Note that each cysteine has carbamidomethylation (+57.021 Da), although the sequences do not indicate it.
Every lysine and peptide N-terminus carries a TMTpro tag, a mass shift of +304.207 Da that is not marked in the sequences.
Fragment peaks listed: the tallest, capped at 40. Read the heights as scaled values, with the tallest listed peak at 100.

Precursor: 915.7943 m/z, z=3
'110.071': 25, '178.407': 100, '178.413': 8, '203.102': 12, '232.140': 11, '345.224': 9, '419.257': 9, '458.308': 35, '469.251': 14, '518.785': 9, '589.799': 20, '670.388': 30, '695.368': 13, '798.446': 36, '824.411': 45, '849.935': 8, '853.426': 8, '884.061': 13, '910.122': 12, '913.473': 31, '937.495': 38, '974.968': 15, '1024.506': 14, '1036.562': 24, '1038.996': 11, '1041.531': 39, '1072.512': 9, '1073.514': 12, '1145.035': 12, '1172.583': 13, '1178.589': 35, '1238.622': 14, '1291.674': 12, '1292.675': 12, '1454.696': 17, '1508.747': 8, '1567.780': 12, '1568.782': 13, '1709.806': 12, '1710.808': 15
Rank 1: NFEELVSDSELHQDQPDILGR - 99%
Chemical formula: C112[13C]7H186N30[15N]2O42
Calculated mass: 2744.3578 Da
Explained intensity: 68%
Cleavages seen: 15 of 20
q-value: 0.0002
Measured neutral mass: 2744.361 Da
Stretches of unproven order: F2-E3, S7-D8, S9-E10, P16-D17, G20-R21
Peak identities:
'110.071': 25 Imm-H, '178.407': 100 unknown, '178.413': 8 unknown, '203.102': 12 unknown, '232.140': 11 y2, '345.224': 9 y3, '419.257': 9 b1, '458.308': 35 y4, '469.251': 14 unknown, '518.785': 9 unknown, '589.799': 20 y10^2+, '670.388': 30 y6, '695.368': 13 b3, '798.446': 36 y7, '824.411': 45 b4, '849.935': 8 unknown, '853.426': 8 unknown, '884.061': 13 unknown, '910.122': 12 precursor-NH3^3+, '913.473': 31 y8, '937.495': 38 b5, '974.968': 15 unknown, '1024.506': 14 y9-NH3, '1036.562': 24 b6, '1038.996': 11 unknown, '1041.531': 39 y9, '1072.512': 9 unknown, '1073.514': 12 unknown, '1145.035': 12 unknown, '1172.583': 13 unknown, '1178.589': 35 y10, '1238.622': 14 b8, '1291.674': 12 y11, '1292.675': 12 y11 13C, '1454.696': 17 b10, '1508.747': 8 unknown, '1567.780': 12 b11, '1568.782': 13 b11 13C, '1709.806': 12 y15, '1710.808': 15 y15 13C

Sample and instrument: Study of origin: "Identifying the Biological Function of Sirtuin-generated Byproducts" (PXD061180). Material from Homo sapiens was analysed. The digestion used trypsin. Spectra were acquired by HCD fragmentation; the instrument was Orbitrap Fusion Lumos.